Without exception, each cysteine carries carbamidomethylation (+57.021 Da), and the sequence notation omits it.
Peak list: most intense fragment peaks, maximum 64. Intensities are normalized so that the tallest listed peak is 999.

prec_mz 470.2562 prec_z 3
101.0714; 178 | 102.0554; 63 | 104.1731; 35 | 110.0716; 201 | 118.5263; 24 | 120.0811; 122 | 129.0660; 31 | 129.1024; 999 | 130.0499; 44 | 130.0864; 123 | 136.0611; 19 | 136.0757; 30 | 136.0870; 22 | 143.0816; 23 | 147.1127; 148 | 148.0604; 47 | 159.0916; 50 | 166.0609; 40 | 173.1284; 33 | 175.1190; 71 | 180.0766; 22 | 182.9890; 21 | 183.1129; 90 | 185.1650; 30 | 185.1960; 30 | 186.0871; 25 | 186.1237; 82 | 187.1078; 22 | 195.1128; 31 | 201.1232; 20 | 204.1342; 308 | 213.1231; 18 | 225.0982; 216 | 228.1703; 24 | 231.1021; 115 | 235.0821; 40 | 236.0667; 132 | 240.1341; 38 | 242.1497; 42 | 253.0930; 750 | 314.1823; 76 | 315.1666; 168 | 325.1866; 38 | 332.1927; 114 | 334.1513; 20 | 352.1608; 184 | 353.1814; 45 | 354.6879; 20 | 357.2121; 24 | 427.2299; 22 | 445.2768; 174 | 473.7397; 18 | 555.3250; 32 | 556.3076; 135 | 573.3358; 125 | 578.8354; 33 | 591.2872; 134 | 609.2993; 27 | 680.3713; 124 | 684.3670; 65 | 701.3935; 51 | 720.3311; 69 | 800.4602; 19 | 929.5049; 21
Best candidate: DHVKEVQQLQGK
Confidence: secure
Formula: C60H101N19O20
Theoretical neutral mass: 1407.7470 Da
Error: -0.2 ppm
Bonds covered: 10 of 11
Protein's organism: Mus musculus
Measured neutral mass: 1407.747 Da
Peak labels: 101.0714: Imm-Q, 102.0554: Imm-E, 110.0716: Imm-H, 129.1024: y1-H2O, 130.0864: y1-NH3, 147.1127: y1, 186.0871: internal-QG, 186.1237: y2-H2O, 187.1078: y2-NH3, 204.1342: y2, 225.0982: a2, 228.1703: internal-VK, 235.0821: b2-H2O, 242.1497: internal-QL, 253.0930: b2, 314.1823: y3-H2O, 315.1666: y3-NH3, 332.1927: y3, 334.1513: b3-H2O, 352.1608: b3, 354.6879: b6++, 357.2121: internal-VKE, 427.2299: internal-QLQG, 445.2768: y4, 473.7397: b8-H2O++, 556.3076: y5-NH3, 573.3358: y5, 578.8354: y10++, 591.2872: b5-H2O, 609.2993: b5, 684.3670: y6-NH3, 701.3935: y6, 800.4602: y7, 929.5049: y8

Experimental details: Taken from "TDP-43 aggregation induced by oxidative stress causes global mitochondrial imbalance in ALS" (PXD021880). organism=Mus musculus. The digesting enzyme was trypsin. Instrument of acquisition: Q Exactive HF. Fragment peaks have been charge-reduced to 1+ wherever their charge could be determined.